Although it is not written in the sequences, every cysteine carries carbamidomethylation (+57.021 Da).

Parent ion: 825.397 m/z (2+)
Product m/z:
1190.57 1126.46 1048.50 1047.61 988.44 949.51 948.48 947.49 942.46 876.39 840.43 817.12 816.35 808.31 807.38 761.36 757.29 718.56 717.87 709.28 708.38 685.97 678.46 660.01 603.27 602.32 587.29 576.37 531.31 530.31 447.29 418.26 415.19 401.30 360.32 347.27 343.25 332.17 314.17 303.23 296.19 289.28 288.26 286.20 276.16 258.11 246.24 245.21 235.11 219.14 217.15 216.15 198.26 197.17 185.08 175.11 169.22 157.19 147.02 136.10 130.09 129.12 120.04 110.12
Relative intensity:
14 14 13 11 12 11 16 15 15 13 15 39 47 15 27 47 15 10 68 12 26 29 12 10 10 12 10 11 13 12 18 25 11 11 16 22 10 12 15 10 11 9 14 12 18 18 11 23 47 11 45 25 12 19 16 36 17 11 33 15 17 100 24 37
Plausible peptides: {"SKPFSDM(ox)YFLAAEK": 0.99}
Formula: C76H112N16O23S; Theoretical neutral mass: 1648.7807 Da; Measured neutral mass: 1648.779 Da; Order not shown by the fragments: S1-K2, P3-F4, S5-D6, M7-Y8
What each peak is: 120.04 (immonium F); 129.12 (y1-H2O); 136.10 (immonium Y); 147.02 (y1); 216.15 (b2); 276.16 (y2); 296.19 (b3-NH3); 347.27 (y3); 418.26 (y4); 530.31 (b5-NH3); 531.31 (y5); 678.46 (y6); 717.87 (y12^2+); 816.35 (parent-H2O^2+); 988.44 (y8); 1190.57 (y10)

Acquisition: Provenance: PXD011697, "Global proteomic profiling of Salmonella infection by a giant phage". The sample analysed here came from Salmonella phage SPN3US. Sample conditions: material: cells; medium: M9CA medium with glucose. Cleavage enzyme: trypsin. Instrument for these spectra: Orbitrap Fusion Lumos. The fragment scans are low resolution (about ±0.5 m/z).